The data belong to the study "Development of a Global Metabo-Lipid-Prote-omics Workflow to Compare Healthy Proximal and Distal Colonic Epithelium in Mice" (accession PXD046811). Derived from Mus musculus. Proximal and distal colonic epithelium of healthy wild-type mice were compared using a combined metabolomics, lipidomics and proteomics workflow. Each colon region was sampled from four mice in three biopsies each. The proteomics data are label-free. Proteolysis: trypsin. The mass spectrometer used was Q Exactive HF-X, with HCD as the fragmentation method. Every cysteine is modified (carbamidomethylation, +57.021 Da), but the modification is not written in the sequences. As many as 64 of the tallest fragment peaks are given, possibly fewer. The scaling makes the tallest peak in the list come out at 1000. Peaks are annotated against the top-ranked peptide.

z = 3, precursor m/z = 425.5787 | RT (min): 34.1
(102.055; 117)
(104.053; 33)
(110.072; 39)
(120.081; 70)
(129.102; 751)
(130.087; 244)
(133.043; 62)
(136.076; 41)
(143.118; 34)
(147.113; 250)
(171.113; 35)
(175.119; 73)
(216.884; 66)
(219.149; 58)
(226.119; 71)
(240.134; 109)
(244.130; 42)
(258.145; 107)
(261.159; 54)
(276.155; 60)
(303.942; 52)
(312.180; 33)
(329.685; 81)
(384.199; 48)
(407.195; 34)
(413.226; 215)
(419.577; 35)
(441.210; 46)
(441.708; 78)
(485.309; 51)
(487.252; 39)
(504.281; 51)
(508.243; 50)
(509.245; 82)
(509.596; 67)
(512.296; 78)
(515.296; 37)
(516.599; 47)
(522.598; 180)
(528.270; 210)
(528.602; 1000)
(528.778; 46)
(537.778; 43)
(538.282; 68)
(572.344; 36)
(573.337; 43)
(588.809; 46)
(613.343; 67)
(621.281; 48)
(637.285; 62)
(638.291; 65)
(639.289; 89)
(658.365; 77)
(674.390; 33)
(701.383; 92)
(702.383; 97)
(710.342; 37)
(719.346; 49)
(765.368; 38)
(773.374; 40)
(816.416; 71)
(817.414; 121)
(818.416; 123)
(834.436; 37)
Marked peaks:
175.119  y(1)
658.365  y(6)
329.685  y(6)++
258.145  b(2)
240.134  b(2)-H2O
102.055  a(1)
419.577  prec-H2O+++
120.081  immonium F
Hits:
1. EKIFVPNKGSR, probability 65%
2. IGSSYKKTVYK as its M+1 isotope, probability 10%
Neutral mass: 1273.714 Da
Probable co-eluting peptide: KEFVCTVTHR/3 at m/z 426.22, with y(2) 312.180, y(3) 413.226, b(4) 504.281, y(4) 512.296, y(5) 613.343, y(6) 773.374